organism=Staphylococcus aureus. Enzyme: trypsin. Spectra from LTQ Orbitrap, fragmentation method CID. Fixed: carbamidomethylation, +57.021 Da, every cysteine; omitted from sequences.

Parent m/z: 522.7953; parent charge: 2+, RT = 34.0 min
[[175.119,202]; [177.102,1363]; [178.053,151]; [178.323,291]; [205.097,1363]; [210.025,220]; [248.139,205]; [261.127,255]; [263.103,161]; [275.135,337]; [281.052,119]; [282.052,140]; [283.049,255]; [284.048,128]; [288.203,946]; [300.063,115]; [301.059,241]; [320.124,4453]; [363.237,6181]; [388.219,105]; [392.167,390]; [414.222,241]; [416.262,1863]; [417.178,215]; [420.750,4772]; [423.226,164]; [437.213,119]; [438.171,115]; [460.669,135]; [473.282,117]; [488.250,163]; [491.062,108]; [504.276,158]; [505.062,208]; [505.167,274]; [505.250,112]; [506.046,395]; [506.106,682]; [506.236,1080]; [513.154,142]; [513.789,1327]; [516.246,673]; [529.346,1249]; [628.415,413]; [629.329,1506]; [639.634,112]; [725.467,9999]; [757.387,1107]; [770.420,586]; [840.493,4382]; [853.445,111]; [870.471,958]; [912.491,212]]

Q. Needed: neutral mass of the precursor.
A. 1043.576 Da = 2 × (m/z − 1.00728).

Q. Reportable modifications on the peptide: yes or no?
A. No, none.

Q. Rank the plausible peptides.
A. {"GFDPVLQIR": "near certain"}

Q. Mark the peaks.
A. 725.47 -> y6, 363.24 -> y6++, 420.75 -> y7++, 320.12 -> b3, 840.49 -> y7, 416.26 -> y3, 629.33 -> b6, 177.10 -> a2, 205.10 -> b2, 513.79 -> p-H2O++, 529.35 -> y4, 757.39 -> b7, 870.47 -> b8, 288.20 -> y2, 516.25 -> b5, 628.42 -> y5, 417.18 -> b4, 175.12 -> y1, 488.25 -> a5, 263.10 -> int. FD, 853.45 -> b8-NH3